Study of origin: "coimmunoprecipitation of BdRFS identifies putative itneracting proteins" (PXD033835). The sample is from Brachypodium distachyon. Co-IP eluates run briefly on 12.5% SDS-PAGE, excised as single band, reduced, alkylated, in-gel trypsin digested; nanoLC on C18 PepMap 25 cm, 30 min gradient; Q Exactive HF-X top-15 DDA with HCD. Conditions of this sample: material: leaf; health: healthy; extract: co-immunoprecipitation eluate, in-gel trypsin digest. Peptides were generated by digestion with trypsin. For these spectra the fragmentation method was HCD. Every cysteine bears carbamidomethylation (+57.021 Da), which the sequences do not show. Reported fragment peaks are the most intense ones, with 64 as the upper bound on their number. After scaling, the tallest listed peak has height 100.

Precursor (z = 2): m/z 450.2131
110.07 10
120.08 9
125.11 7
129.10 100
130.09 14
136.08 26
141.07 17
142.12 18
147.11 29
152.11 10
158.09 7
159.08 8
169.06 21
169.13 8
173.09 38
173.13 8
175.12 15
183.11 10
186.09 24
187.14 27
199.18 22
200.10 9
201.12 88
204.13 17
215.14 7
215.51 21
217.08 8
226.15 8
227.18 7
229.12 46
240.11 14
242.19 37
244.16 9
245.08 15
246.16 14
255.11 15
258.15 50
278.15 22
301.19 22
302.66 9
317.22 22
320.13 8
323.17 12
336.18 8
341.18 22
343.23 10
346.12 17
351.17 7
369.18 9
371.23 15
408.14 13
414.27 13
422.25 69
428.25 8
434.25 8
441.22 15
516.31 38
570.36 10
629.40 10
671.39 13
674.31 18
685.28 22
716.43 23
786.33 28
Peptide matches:
  LTDEYMK: 90%
Theoretical neutral mass: 898.4106 Da; Precursor error: +1.1 ppm; Matched intensity: 23%; Bonds covered: 5 of 6; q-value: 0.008; Order not fixed by the main ion series: D3-E4
Matched peaks:
| m/z | ion |
|---|---|
| 129.10 | y1-H2O |
| 147.11 | y1 |
| 786.33 | y6 |
| 187.14 | a2 |
| 136.08 | imm. Y |
| 685.28 | y5 |
| 278.15 | y2 |
| 441.22 | y3 |
| 130.09 | y1-NH3 |
| 215.14 | b2 |